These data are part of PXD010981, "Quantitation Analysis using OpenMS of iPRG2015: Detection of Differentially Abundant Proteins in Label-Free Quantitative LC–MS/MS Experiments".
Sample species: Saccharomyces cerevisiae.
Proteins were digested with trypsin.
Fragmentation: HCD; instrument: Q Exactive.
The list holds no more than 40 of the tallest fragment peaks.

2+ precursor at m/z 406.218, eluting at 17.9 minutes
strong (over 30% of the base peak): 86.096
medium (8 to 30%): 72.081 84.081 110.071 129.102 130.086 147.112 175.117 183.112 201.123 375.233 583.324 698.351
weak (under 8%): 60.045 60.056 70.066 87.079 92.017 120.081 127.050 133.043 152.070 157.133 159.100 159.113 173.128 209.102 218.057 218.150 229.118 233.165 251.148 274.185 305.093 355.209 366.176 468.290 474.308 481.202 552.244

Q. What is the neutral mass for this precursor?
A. 810.421 Da; that is (m/z − 1.00728) times 2.

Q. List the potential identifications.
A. LDDLHAK
Est. probability: 0.99

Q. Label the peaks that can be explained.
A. immonium K-17 (84.081); immonium L/I (86.096); immonium H (110.071); y1-18 (129.102); y1-17 (130.086); y1 (147.112); a2 (201.123); int(HA) (209.102); y2 (218.150); b2 (229.118); int(LH) (251.148); y3 (355.209); int(DLH) (366.176); y4 (468.290); int(DDLH) (481.202); y5 (583.324); y6 (698.351)